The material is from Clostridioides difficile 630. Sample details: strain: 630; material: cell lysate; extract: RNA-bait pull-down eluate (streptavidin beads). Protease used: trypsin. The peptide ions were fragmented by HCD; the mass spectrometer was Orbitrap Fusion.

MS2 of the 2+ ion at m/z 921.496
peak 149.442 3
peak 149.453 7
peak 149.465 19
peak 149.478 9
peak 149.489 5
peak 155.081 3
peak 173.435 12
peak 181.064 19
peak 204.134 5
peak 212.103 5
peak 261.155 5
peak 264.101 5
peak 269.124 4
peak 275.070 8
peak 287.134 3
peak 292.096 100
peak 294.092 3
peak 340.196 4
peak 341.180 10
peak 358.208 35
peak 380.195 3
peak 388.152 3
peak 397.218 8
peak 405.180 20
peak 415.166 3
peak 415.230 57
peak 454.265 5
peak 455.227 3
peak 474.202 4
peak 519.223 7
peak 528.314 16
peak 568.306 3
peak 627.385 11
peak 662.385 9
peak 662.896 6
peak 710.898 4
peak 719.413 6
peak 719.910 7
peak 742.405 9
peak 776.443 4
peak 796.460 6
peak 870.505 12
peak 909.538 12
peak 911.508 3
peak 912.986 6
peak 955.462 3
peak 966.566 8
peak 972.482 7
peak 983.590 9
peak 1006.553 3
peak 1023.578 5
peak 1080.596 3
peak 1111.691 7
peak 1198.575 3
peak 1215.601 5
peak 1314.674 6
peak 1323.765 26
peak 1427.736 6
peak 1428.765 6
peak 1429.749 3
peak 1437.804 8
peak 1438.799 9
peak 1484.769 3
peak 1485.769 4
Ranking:
1. M[Dioxidation]QINPDKIKDVIGPGGK, fairly high, 85%
2. none of these, very low, 15%
Mods: dioxidation on M1 | Molecular formula: C79H136N22O26S | Theoretical neutral mass: 1840.9717 Da | Organism: Clostridioides difficile | Measured neutral mass: 1840.977 Da
Marked peaks: 155.08 -> int(GP), 204.13 -> y_2, 212.10 -> int(NP), 261.16 -> y_3, 264.10 -> a_2, 269.12 -> int(GPGG), 275.07 -> b_2-NH3, 292.10 -> b_2, 340.20 -> y_4-H2O, 341.18 -> y_4-NH3, 358.21 -> y_4, 388.15 -> b_3-NH3, 405.18 -> b_3, 415.23 -> y_5, 454.27 -> int(PDKI), 455.23 -> int(NPDK), 519.22 -> b_4, 528.31 -> y_6, 627.39 -> y_7, 662.39 -> y_13++, 710.90 -> y_14-NH3++, 719.41 -> y_14++, 719.91 -> y_14++ isotope, 742.41 -> y_8, 870.51 -> y_9, 912.99 -> precursor-NH3++, 955.46 -> b_8-NH3, 966.57 -> y_10-NH3, 972.48 -> b_8, 983.59 -> y_10, 1111.69 -> y_11, 1198.58 -> b_10-NH3, 1215.60 -> b_10, 1314.67 -> b_11, 1323.77 -> y_13, 1437.80 -> y_14, 1438.80 -> y_14 isotope, 1484.77 -> b_13, 1485.77 -> b_13 isotope